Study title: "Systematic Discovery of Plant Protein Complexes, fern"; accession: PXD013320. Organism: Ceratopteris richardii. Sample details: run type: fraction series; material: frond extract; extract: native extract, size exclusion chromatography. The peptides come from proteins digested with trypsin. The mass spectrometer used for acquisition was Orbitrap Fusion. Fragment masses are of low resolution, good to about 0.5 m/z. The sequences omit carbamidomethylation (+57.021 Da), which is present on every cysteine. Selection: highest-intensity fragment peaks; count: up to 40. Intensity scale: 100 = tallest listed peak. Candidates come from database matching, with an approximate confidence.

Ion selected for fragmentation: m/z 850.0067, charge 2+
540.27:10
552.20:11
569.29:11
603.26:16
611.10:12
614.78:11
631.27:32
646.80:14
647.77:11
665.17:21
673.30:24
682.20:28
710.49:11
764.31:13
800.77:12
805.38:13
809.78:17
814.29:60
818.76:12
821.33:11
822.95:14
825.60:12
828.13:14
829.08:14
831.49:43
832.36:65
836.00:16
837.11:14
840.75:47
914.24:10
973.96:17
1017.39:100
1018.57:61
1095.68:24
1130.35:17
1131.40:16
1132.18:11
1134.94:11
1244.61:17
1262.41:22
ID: VNEILLPISYPSLLK
Match confidence: 60%
Measured neutral mass: 1697.999 Da
Fragment matches:
540.27 y5-NH3
552.20 b5-NH3
569.29 b5
665.17 b6-NH3
682.20 b6
840.75 parent-H2O^2
1017.39 y9
1018.57 y9+i
1130.35 y10